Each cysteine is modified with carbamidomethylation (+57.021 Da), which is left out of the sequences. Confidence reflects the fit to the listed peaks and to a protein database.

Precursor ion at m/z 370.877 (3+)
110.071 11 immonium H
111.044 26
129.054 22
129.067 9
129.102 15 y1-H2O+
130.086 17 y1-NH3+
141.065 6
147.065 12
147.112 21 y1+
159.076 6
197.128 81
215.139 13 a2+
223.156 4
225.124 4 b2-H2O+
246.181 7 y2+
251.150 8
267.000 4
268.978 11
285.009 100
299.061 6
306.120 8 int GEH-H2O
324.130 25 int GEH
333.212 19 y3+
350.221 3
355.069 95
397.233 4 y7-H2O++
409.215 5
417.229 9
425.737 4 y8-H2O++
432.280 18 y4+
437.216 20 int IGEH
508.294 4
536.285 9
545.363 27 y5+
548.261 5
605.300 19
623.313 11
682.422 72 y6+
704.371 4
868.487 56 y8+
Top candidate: EIGEHLVSVK - 0.99
Modified residues: none; Calculated mass: 1109.6081 Da; Intensity explained: 43%

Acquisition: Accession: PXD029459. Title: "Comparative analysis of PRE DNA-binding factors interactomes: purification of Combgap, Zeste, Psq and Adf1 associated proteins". The sample comes from Drosophila melanogaster. Experimental condition: strain: S2 cells; material: nuclear extract; extract: immunoprecipitation eluate. Enzyme: trypsin. Instrument for these spectra: Orbitrap Fusion Lumos.